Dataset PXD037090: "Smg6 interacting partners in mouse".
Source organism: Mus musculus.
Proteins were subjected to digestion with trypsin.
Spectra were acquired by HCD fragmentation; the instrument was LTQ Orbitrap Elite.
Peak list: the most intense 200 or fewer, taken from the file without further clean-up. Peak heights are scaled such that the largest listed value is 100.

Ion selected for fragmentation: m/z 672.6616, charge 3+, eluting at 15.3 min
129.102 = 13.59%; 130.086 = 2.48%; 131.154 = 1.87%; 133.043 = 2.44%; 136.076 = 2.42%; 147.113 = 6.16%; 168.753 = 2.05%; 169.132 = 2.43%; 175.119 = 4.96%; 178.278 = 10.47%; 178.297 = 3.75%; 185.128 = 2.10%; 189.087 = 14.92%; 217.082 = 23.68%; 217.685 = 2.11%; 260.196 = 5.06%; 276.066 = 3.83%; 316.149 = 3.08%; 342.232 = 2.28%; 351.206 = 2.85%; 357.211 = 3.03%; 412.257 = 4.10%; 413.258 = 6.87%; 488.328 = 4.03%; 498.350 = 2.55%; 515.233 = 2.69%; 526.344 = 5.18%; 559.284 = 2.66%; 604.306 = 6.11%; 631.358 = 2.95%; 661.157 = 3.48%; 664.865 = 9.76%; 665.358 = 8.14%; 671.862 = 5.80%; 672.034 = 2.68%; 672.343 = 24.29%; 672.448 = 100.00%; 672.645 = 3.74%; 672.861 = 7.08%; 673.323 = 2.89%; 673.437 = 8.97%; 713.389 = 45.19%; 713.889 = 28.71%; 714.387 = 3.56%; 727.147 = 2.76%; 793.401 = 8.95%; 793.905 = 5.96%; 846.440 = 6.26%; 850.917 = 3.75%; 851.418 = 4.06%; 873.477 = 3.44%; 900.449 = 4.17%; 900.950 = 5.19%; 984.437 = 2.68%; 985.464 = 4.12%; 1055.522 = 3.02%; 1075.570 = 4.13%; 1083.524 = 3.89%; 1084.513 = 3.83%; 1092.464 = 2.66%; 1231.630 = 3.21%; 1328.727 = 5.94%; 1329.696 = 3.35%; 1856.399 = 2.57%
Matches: {"SEVDC(+57.02)PPGVTKEITAGAER": 0.99}
Mods: carbamidomethylation on C5; Calculated monoisotopic mass: 2014.9630 Da; Explained intensity: 40%; Bonds covered: 9 of 18; Source protein: Tudor domain-containing protein 1 (Tdrd1, Q99MV1); Location: 225-243; Neutral mass: 2014.963 Da
Fragment annotation: 175.119 [y1], 604.306 [y6], 846.440 [y8], 1075.570 [y10], 1328.727 [y13], 664.865 [y13^2], 713.389 [y14^2], 793.401 [y15^2], 850.917 [y16^2], 900.449 [y17^2], 217.082 [b2], 316.149 [b3], 189.087 [a2], 276.066 [internal DC(+57.02)], 133.043 [imm(C(cam))], 713.889 [y14^2 isotope], 714.387 [y14^2 2nd isotope], 793.905 [y15^2 isotope], 851.418 [y16^2 isotope], 900.950 [y17^2 isotope]